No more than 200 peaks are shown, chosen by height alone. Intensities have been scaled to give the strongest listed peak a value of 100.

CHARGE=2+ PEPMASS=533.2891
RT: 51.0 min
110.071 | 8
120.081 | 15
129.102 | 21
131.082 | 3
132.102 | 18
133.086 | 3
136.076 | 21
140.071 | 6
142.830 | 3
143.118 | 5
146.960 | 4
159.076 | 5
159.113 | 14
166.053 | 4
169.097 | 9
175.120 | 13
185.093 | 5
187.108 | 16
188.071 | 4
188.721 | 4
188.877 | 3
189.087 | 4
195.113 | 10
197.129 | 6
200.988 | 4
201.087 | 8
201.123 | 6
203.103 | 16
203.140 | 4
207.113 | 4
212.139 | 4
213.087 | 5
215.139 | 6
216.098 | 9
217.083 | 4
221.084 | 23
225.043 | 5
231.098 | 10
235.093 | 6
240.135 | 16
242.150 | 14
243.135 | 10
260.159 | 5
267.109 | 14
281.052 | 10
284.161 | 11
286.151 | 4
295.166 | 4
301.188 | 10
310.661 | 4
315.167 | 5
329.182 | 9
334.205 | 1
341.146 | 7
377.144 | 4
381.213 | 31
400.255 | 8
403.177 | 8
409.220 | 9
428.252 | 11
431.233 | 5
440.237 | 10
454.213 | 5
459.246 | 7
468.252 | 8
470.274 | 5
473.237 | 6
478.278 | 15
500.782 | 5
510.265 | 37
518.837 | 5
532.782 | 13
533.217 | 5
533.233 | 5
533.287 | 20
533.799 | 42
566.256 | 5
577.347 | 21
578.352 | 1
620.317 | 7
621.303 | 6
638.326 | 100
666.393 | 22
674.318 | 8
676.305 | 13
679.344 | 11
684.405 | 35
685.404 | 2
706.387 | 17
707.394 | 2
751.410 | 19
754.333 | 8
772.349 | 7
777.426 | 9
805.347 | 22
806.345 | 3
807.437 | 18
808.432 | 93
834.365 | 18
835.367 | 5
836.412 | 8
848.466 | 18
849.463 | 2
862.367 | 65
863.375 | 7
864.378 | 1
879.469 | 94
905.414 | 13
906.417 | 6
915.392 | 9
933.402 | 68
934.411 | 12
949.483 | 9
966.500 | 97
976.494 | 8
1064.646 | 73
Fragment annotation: 175.120 y1 +R, 409.220 y3 +SF, 510.265 y4 +T, 638.326 y5 +Q, 751.410 y6 +I, 808.432 y7 +G, 879.469 y8 +A, 440.237 y8^2, 966.500 y9 +S, 187.108 b2 +VS, 315.167 b4 +AG, 428.252 b5 +I, 620.317 y5-H2O, 621.303 y5-NH3, 310.661 y5-H2O^2, 431.233 y8-H2O^2, 949.483 y9-NH3, 169.097 b2-H2O, 240.135 b3-H2O, 159.113 a2, 400.255 a5, 533.287 p^2, 216.098 internal SAG, 242.150 internal AGI, 329.182 internal SAGI, 120.081 Imm-F
Top candidate: VSAGIQTSFR 99%
PTMs: none | Calculated mass: 1064.5615 Da | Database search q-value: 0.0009 | Species: Homo sapiens | Observed mass: 1064.564 Da
Probable second peptide in the scan: REFNEEGAL, charge 2, m/z 532.75; its peaks: 132.102 y1, 203.140 y2, 260.159 y3, 286.151 b2, 676.305 b5, 805.347 b6, 862.367 b7, 933.402 b8

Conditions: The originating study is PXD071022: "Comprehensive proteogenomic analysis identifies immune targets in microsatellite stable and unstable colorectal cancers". The material is from Homo sapiens. Recorded for this sample: material: primary tumor tissue (colon); clinical group: colorectal adenocarcinoma; extract: HLA class I peptides (W6/32 immunoprecipitation). Data were acquired on peptides that had not been treated with a protease. Spectrometer: Orbitrap Ascend.